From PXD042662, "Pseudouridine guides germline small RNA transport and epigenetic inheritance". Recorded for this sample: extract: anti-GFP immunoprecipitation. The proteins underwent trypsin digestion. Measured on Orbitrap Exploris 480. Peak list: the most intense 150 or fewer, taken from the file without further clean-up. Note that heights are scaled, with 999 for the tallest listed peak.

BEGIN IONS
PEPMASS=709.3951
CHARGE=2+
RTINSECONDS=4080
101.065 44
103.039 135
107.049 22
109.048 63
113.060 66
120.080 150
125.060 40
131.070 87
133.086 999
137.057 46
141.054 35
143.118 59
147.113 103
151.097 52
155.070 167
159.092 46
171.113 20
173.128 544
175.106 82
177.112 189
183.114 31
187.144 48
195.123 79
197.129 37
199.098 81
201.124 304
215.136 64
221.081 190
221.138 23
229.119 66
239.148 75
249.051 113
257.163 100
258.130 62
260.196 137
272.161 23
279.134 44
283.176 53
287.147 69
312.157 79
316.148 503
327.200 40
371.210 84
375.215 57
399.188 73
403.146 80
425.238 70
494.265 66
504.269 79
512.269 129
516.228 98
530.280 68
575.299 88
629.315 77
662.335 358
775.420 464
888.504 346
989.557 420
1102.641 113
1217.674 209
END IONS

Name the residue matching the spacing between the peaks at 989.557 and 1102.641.
The gap comes to 113.084. The residue that fits is leucine or isoleucine (L/I), residue mass 113.084.

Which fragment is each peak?
147.113: y1, 260.196: y2, 504.269: y4, 575.299: y5, 662.335: y6, 775.420: y7, 888.504: y8, 989.557: y9, 1102.641: y10, 1217.674: y11, 201.124: b2, 316.148: b3, 530.280: b5, 183.114: b2-H2O, 512.269: b5-H2O, 173.128: a2, 229.119: int. LD, 272.161: int. ISA, 403.146: int. SAED

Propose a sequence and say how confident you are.
  SLDLTIISAEDLK (confidence 99%)

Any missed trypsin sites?
There are none.